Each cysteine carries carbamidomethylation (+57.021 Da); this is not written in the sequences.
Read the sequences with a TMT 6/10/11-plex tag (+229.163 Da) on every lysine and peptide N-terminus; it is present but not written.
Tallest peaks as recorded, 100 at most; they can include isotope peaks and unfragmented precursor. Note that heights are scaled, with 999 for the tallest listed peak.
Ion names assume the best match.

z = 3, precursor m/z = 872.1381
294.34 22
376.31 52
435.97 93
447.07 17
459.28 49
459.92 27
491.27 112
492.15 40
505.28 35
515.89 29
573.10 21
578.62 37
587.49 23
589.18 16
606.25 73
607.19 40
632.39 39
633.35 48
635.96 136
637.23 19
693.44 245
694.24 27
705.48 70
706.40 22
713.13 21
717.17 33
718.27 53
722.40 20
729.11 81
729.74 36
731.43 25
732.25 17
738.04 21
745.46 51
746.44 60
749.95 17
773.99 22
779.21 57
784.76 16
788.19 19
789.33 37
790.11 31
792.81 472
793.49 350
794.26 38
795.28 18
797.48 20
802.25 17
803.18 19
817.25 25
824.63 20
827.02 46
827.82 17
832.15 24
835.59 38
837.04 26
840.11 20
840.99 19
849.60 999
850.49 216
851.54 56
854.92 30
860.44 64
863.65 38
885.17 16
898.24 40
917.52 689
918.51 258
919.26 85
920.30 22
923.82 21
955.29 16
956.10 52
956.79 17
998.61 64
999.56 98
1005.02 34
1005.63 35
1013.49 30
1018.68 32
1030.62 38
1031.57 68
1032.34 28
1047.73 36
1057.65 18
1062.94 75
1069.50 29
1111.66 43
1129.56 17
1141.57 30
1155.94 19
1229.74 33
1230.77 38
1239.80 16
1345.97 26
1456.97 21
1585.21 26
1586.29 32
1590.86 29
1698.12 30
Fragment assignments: y1 at 376.31, b4^2 at 435.97, y2 at 491.27, y2 13C at 492.15, b1 at 587.49, b7^2 at 635.96, b8^2 at 693.44, y4 at 705.48, y4 13C at 706.40, b9^2 at 729.11, b10^2 at 792.81, b11^2 at 849.60, b12^2 at 898.24, y6 at 917.52, y6 13C at 918.51, b14^2 at 1005.02, y7 at 1030.62, y9 at 1229.74, b9 at 1456.97, b11 at 1698.12
Candidate peptides:
#1 KPADWVDDAQIPDVN(+0.98)DK - 98%
Modified residues: deamidation on N15
Chemical formula: C108[13C]12H187N24[15N]3O37
Calculated monoisotopic mass: 2613.3895 Da
Precursor mass error: +1.1 ppm
Intensity explained: 53%
Bond coverage: 12 of 16
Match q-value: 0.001
Observed mass: 2613.392 Da

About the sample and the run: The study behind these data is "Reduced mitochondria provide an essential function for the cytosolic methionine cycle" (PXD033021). Organism: Paratrimastix pyriformis. The sample: material: cells; tmt channels: differential centrifugation subcellular fractions (LOPIT). enzyme=trypsin. The spectra come from Orbitrap Fusion, and fragmentation was by CID. MS2 resolution: low (0.5 m/z tolerance).